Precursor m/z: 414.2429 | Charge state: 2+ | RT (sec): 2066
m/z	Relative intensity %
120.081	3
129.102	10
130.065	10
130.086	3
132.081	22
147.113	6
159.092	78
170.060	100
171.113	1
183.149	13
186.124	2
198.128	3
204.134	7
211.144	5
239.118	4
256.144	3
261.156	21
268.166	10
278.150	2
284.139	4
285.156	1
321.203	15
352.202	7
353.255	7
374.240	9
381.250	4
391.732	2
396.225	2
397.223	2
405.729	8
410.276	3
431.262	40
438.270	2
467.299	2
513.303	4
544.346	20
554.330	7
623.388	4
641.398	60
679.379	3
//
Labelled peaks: 147.113 -> y1, 204.134 -> y2, 261.156 -> y3, 374.240 -> y4, 431.262 -> y5, 544.346 -> y6, 641.398 -> y7, 321.203 -> y7++, 284.139 -> b2, 397.223 -> b3, 129.102 -> y1-H2O, 130.086 -> y1-NH3, 186.124 -> y2-H2O, 256.144 -> a2, 405.729 -> parent-NH3++, 171.113 -> IG internal, 183.149 -> PI-CO internal, 211.144 -> PI internal, 268.166 -> PIG internal, 285.156 -> GLGG internal, 381.250 -> PIGL internal, 438.270 -> PIGLG internal, 159.092 -> imm. W
Proposed peptides: {"WPIGLGGK": 0.99}
Chemical formula: C40H62N10O9
Bond coverage: 7 of 7

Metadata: Peptides were generated by digestion with trypsin. The spectra were recorded with HCD fragmentation.